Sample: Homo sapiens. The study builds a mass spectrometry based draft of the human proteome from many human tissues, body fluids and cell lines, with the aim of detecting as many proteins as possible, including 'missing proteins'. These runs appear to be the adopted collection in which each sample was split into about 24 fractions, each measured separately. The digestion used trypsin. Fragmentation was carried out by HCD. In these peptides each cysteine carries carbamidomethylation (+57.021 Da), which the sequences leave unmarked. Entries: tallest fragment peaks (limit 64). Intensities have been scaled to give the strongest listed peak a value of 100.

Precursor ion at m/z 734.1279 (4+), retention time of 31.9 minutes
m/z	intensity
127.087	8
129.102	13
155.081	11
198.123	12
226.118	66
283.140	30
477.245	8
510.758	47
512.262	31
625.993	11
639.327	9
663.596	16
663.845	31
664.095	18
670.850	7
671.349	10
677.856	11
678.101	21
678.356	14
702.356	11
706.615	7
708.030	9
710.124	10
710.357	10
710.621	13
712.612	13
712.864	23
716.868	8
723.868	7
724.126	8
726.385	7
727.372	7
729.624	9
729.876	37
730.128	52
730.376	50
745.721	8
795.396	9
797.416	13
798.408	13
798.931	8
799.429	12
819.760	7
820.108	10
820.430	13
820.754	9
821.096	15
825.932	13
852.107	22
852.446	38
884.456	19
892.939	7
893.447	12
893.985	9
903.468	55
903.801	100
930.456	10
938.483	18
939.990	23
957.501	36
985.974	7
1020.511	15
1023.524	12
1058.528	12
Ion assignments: {"795.396": "y8", "1020.511": "y10 +PQ", "510.758": "y10++", "797.416": "y16++", "825.932": "y17++ +G", "938.483": "y19++ +PQ", "625.993": "y19+++", "819.760": "y25+++", "852.107": "y26+++ +P", "884.456": "y27+++ +P", "663.596": "y27++++", "903.468": "y28+++ +G", "677.856": "y28++++", "226.118": "b2 +PQ", "283.140": "b3 +G", "477.245": "b5 +PP", "702.356": "b7 +PQ", "1058.528": "b11", "893.447": "b19++", "957.501": "b20++ +K", "129.102": "y1-H2O", "710.357": "b15-H2O++", "198.123": "a2", "729.624": "p-H2O++++", "729.876": "p-NH3++++", "127.087": "internal GP-CO", "155.081": "internal GP", "663.845": "y27++++ isotope", "664.095": "y27++++ 2nd isotope", "678.101": "y28++++ isotope", "678.356": "y28++++ 2nd isotope", "730.128": "p-NH3++++ isotope", "730.376": "p-NH3++++ 2nd isotope", "852.446": "y26+++ isotope", "903.801": "y28+++ isotope"}
Best candidate: PQGPPPQGGNKPQGPPPPGKPQGPPPQGDK (confidence 90%)
Elemental formula: C130H201N39O39 | Measured neutral mass: 2932.482 Da | Residues the ladder does not order: P1-Q2, P6-Q7, G8-K11, P12-Q13, P15-G19, P21-Q22, G23-K30